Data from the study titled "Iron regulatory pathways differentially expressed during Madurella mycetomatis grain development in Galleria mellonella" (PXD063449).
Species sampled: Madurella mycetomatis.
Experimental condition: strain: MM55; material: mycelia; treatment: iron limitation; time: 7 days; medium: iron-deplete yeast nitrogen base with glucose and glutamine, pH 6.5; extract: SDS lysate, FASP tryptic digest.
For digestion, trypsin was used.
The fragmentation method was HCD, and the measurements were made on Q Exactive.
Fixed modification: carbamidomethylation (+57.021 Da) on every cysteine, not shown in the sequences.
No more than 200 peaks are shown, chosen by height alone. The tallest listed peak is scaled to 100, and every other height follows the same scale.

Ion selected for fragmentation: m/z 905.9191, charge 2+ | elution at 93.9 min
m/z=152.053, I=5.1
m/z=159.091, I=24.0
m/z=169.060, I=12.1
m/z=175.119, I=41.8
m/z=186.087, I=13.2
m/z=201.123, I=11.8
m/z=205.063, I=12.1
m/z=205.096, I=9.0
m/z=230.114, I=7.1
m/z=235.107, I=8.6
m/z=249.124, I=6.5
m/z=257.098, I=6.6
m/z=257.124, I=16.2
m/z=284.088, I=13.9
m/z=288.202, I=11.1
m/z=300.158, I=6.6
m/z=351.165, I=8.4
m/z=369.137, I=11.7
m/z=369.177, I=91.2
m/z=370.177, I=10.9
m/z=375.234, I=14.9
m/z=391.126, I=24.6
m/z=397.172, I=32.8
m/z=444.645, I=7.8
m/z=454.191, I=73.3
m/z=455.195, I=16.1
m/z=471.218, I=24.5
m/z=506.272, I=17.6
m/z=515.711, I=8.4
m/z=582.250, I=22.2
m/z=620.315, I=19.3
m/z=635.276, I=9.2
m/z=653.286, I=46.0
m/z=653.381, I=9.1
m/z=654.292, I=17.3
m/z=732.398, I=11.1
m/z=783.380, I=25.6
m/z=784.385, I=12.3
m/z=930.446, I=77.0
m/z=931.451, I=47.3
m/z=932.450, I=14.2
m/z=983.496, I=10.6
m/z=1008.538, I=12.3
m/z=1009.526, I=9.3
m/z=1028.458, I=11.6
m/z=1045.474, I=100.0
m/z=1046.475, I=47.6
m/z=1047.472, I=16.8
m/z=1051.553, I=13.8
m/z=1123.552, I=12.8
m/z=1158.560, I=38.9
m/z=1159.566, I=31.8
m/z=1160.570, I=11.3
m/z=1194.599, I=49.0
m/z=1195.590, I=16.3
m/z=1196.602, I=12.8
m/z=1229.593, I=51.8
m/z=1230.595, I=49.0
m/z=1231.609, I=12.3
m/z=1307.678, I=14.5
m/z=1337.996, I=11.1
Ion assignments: 175.119 -> y1, 288.202 -> y2, 375.234 -> y3, 506.272 -> y4, 620.315 -> y5, 783.380 -> y6, 930.446 -> y7, 1045.474 -> y8, 1158.560 -> y9, 1229.593 -> y10, 169.060 -> b2, 284.088 -> b3, 397.172 -> b4, 454.191 -> b5, 582.250 -> b6, 653.286 -> b7, 1028.458 -> b10, 635.276 -> b7-H2O, 369.177 -> a4, 186.087 -> internal GQ, 201.123 -> internal SL, 257.124 -> internal GQA, 370.177 -> a4 13C, 455.195 -> b5 13C, 654.292 -> b7 13C, 784.385 -> y6 13C, 931.451 -> y7 13C, 932.450 -> y7 13C2, 1046.475 -> y8 13C, 1047.472 -> y8 13C2, 1159.566 -> y9 13C, 1160.570 -> y9 13C2, 1230.595 -> y10 13C, 1231.609 -> y10 13C2
Best match: (pyro)-QGDLGQAIDFYNMSLR
Match confidence: 90%
Modifications: cyclisation to pyroglutamate on the N-terminus; Precursor error: -6.6 ppm; Share of listed intensity explained: 75%; Bond coverage: 14 of 15; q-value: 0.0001; Protein match: Heat shock protein sti1 (MMYC01_203500, A0A175W6P7); Measured neutral mass: 1809.824 Da; Order taken from the database: Q1-G2
Likely co-fragmented peptide: M(ox)GADLIADYIISEVER/2 at m/z 905.95, with 205.063 -> b2, 391.126 -> b4, 1008.538 -> y8, 1123.552 -> y9, 1194.599 -> y10, 1307.678 -> y11